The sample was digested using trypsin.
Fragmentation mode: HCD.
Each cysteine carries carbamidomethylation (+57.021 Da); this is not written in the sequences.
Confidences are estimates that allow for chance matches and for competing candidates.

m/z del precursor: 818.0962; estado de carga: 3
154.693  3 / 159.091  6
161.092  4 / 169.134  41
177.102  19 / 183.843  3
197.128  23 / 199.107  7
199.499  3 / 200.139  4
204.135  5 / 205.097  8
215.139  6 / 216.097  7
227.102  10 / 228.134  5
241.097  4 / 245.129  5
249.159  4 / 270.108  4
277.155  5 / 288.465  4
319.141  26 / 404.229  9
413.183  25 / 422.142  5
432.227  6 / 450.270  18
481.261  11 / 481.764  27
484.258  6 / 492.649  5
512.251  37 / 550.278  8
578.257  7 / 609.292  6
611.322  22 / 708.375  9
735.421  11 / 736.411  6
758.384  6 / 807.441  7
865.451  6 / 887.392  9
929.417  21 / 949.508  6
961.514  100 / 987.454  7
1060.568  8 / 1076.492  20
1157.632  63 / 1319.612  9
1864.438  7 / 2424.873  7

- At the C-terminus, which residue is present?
  K, that is, lysine.

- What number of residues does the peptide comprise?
  Its length is 22 residues.

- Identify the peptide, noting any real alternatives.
  GFNLYLMSQAGLPVPEWVVFGK
Reliability: almost certain, 99%

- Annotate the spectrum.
  159.09 = imm(W), 169.13 = internal PV-CO, 177.10 = a2, 197.13 = internal PV, 199.11 = internal PE-CO, 200.14 = internal NL-CO, 204.14 = y2, 205.10 = b2, 216.10 = internal SQ, 227.10 = internal PE, 228.13 = internal NL, 249.16 = internal LY-CO, 277.16 = internal LY, 319.14 = b3, 404.23 = a4, 413.18 = internal PEW, 432.23 = b4, 450.27 = y4, 481.26 = y8++, 512.25 = internal VPEW, 578.26 = b5-NH3, 611.32 = internal PEWVV, 708.38 = b6, 735.42 = y6, 758.38 = internal PEWVVF, 807.44 = y15++, 961.51 = y8, 1060.57 = y9, 1157.63 = y10